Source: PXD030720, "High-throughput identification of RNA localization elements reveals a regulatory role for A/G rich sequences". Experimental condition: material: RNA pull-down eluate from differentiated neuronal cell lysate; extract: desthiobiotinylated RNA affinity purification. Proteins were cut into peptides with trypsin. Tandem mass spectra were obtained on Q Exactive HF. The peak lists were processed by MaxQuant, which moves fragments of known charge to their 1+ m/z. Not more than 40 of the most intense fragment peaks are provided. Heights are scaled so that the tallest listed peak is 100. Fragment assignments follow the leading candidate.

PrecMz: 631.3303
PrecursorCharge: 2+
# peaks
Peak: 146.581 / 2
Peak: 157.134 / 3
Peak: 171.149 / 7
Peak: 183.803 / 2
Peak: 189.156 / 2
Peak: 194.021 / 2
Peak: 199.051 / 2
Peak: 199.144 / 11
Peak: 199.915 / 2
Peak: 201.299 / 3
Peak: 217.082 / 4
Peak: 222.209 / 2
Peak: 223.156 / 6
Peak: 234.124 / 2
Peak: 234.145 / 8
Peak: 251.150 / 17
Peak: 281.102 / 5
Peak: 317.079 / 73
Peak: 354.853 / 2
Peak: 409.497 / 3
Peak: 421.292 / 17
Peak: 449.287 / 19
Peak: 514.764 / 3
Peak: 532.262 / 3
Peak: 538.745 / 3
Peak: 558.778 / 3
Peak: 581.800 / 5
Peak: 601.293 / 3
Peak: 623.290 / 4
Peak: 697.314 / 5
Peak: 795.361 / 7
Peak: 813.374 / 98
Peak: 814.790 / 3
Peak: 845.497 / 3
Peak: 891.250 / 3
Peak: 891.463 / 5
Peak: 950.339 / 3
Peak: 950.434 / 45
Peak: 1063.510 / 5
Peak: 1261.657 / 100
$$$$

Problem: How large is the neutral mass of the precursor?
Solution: (m/z − 1.00728) × 2 = 1260.646 Da.

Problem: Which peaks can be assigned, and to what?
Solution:
- 1261.657: precursor
- 813.374: y7
- 950.434: y8
- 449.287: b4
- 421.292: a4
- 251.150: internal LH
- 199.144: b2
- 234.145: y2
- 171.149: a2
- 795.361: y7-18
- 223.156: internal LH-28
- 891.463: b8
- 581.800: y10^2+
- 1063.510: y9
- 217.082: internal DT
- 601.293: y5
- 514.764: b9^2+
- 532.262: y9^2+

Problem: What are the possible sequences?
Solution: VVLHPDTEHSK
P(correct): 0.99
Close rivals: -

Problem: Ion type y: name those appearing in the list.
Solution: y2, y5, y7, y8, y9 and y10.

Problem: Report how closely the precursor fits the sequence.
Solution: Taking 631.3304 as the calculated m/z, the error equals -0.2 ppm.

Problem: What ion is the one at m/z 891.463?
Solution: m/z 891.463 represents b8, namely the first 8 residues (VVLHPDTE), charge 1+.

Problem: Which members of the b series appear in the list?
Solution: b2, b4, b8 and b9.